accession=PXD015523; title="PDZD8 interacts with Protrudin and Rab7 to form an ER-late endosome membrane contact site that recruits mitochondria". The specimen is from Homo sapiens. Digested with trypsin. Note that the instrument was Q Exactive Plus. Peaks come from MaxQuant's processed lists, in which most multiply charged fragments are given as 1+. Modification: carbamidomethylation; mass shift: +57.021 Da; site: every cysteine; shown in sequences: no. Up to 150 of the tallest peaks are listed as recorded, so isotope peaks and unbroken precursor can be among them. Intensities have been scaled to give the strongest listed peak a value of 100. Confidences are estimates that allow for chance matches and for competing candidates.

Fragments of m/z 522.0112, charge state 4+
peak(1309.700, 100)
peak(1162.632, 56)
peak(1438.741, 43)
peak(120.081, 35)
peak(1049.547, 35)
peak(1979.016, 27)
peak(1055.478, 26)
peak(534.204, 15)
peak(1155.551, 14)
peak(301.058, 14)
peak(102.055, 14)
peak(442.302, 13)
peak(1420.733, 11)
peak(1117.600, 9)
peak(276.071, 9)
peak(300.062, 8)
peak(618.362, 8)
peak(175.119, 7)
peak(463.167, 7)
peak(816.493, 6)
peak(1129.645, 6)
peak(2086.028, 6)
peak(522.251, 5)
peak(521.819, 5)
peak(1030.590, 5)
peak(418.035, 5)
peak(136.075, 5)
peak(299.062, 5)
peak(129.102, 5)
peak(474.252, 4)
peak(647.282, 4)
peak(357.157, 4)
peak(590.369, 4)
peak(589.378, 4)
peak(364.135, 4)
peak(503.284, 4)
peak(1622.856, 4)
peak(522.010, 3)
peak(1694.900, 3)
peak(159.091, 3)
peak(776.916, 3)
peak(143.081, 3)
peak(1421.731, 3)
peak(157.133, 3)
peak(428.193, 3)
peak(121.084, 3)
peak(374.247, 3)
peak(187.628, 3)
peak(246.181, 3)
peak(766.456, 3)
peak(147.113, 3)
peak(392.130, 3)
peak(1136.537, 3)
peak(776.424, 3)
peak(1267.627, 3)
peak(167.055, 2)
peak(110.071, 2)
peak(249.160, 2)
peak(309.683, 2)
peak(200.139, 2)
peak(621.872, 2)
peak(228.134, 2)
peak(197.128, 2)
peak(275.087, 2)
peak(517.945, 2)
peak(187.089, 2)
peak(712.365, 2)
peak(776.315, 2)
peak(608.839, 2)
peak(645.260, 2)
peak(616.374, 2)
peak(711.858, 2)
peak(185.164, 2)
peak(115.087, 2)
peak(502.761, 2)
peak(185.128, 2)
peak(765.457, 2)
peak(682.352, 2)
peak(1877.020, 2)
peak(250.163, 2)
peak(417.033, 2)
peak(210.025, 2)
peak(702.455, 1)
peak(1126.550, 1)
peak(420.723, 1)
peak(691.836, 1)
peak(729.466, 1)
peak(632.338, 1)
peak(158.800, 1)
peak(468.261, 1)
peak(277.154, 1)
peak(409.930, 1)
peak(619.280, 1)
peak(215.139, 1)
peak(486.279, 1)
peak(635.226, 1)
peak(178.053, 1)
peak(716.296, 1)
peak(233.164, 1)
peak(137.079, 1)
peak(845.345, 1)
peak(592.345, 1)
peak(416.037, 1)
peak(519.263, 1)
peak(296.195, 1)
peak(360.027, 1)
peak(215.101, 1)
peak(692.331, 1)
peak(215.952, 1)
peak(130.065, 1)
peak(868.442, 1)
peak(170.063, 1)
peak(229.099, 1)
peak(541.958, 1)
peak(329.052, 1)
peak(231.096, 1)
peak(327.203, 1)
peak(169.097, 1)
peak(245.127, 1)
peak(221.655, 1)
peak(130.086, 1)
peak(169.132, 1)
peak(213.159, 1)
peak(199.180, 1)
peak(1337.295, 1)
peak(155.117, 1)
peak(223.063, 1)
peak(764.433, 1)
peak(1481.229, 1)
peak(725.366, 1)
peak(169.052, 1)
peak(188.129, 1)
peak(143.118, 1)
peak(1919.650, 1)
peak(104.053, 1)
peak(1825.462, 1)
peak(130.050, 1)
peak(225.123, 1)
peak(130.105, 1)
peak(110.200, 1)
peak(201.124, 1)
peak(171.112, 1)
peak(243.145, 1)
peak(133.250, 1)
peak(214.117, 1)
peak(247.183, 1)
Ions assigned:
y1 +R	175.12
y4 +NIT	503.28
y5 +E	632.34
b2 +TI	215.14
b4 +KV	442.30
b4^2+	221.66
b8	1049.55
y4-18^2+	243.15
b2-18	197.13
prec^4+	522.01
imm E	102.06
imm M	104.05
imm Y	136.08
imm Y 13C	137.08
Call: TIKVYCQRM[Oxidation]QEENITR [0.90]
Molecular formula: C86H145N27O29S2; Calculated monoisotopic mass: 2084.0143 Da; Mass error: +0.7 ppm; Backbone bonds with an ion: 6 of 15; Measured neutral mass: 2084.016 Da; Residues the ladder does not order: T1-I2, K3-V4, Y5-R8, M9-E11, N13-T15